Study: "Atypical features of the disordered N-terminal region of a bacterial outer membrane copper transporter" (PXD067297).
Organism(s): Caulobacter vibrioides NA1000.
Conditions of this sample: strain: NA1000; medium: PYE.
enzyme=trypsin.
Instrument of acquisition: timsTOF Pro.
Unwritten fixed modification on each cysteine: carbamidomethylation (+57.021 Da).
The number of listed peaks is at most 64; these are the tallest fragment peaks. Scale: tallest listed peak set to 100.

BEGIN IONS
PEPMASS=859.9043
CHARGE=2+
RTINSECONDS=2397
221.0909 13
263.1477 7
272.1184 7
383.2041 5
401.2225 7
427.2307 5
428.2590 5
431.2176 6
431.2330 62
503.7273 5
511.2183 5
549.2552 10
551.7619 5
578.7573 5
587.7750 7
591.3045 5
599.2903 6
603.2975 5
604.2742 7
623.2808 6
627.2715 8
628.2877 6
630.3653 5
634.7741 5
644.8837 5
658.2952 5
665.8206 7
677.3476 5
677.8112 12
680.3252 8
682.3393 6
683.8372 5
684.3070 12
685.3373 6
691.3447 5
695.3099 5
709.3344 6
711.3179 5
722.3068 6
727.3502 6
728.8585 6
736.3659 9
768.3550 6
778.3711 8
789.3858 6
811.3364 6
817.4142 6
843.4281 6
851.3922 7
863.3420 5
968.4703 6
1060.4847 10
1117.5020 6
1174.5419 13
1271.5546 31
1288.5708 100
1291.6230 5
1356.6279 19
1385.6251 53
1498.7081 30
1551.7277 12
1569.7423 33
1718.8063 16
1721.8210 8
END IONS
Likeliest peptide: GMTVAAHGSTFGGNPLAM - more likely than not, 80%
Fragment matches: 431.2330 y4, 665.8206 y14^2, 1060.4847 b11, 1117.5020 b12, 1174.5419 b13, 587.7750 b13^2, 1288.5708 b14, 1385.6251 b15, 1498.7081 b16, 1569.7423 b17, 578.7573 b13-18^2, 1271.5546 b14-17, 684.3070 b15-18^2, 1551.7277 b17-18, 851.3922 precursor-17^2, 1718.8063 precursor